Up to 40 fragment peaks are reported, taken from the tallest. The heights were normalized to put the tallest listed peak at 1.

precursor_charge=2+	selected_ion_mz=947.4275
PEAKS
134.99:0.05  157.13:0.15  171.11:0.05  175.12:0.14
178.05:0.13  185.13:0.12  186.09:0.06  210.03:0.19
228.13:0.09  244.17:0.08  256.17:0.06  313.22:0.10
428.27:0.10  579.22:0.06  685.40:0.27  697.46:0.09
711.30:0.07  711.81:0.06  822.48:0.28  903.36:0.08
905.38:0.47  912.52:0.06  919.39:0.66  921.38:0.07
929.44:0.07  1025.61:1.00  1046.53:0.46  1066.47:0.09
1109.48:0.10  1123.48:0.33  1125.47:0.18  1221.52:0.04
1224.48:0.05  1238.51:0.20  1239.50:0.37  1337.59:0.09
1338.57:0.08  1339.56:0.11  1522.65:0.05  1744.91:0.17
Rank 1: SIANGQVDGFPTQDEC(+57.02)R (very likely, 90%)
Mods: carbamidomethylation on C16 | Elemental formula: C77H120N24O30S | Calculated monoisotopic mass: 1892.8323 Da | Error: +4.3 ppm | Intensity explained: 13% | Cleavages seen: 5 of 16 | Residues the ladder does not order: S1-V7, G9-F10, P11-Q13, D14-C16
Labelled peaks: y1 at 175.12, a3 at 244.17, y4 at 579.22, y7 at 905.38, y9 at 1109.48, y10 at 1224.48

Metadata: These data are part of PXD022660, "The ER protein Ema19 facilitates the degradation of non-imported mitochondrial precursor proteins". The study's record names Chlamydomonas reinhardtii and Saccharomyces cerevisiae. Sample details: material: cell lysate; medium: full medium with 2% glucose; extract: GFP-Trap co-immunoprecipitation, on-bead tryptic digest. Proteins were subjected to digestion with trypsin. MS used: Q Exactive HF. Charge deconvolution was applied to those fragments whose charge was readable.